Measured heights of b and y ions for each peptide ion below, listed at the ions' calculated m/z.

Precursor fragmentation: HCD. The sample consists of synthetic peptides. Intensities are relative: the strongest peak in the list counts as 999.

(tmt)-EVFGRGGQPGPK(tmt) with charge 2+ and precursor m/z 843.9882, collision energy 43
359.213 999 b1
376.276 130 y1
458.281 529 b2
473.328 230 y2
530.350 140 y3
605.350 240 b3
627.403 340 y4
662.371 100 b4
818.472 40 b5
869.504 30 y7
875.494 30 b6
932.515 190 b7
1060.574 30 b8
1328.764 20 y11

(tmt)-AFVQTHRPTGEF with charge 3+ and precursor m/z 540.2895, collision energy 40
166.086 519 y1
301.207 370 b1
422.209 30 y7++
448.276 999 b2
535.309 150 b7++
547.344 490 b3
550.251 40 y5
634.359 30 b9++
662.870 100 b10++
675.403 190 b4
706.352 110 y6
727.391 100 b11++
776.450 90 b5
843.411 180 y7
913.509 40 b6
944.458 140 y8
1072.517 40 y9

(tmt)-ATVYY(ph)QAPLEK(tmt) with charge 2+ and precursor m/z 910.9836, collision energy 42
301.207 639 b1
376.276 639 y1
402.255 999 b2
501.323 699 b3
505.318 330 y2
618.402 80 y3
664.387 500 b4
715.455 869 y4
786.492 260 y5
907.416 190 b5
914.551 50 y6
1035.475 190 b6
1106.512 80 b7

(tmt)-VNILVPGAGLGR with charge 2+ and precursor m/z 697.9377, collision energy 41
175.119 320 y1
232.140 60 y2
329.239 440 b1
345.224 20 y3
402.246 90 y4
443.282 769 b2
473.283 60 y5
530.305 50 y6
556.366 729 b3
627.357 839 y7
669.450 999 b4
726.426 240 y8
768.518 619 b5
839.510 380 y9
922.592 20 b7
952.594 190 y10
1050.651 60 b9
1066.637 569 y11

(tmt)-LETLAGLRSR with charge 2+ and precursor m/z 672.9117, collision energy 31
175.119 959 y1
262.151 320 y2
343.254 859 b1
437.267 130 y8++
472.297 999 b2
542.340 390 b8++
573.345 460 b3
585.856 769 b9++
588.358 280 y5
659.395 509 y6
686.429 410 b4
757.466 629 b5
772.479 220 y7
814.487 350 b6
873.526 869 y8
927.571 190 b7
1002.569 729 y9
1083.672 350 b8
1170.704 709 b9

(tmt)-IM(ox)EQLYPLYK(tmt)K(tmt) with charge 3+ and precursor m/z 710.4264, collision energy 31
343.254 280 b1
367.270 50 y2++
376.276 220 y1
448.802 150 y3++
490.290 70 b2
553.871 999 y5++
619.332 110 b3
635.402 350 y6++
691.944 130 y7++
733.534 150 y2
747.391 240 b4
755.974 160 y8++
820.495 140 y9++
860.475 380 b5
877.502 100 b10++
894.013 170 y10++
896.597 190 y3
1009.681 90 y4
1023.538 290 b6
1106.734 769 y5
1233.675 20 b8
1269.797 120 y6
1382.881 30 y7

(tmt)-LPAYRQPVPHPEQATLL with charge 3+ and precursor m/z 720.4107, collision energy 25
245.186 107 y2
343.254 71 b1
346.234 18 y3
415.758 54 b5++
479.787 54 b6++
545.329 36 y5
577.848 410 b8++
626.374 36 b9++
694.904 999 b10++
771.425 250 y7
807.951 178 b12++
871.981 107 b13++
907.499 161 b14++
908.484 71 y8
908.989 54 y16++
958.023 178 b15++
1005.536 143 y9
1014.565 36 b16++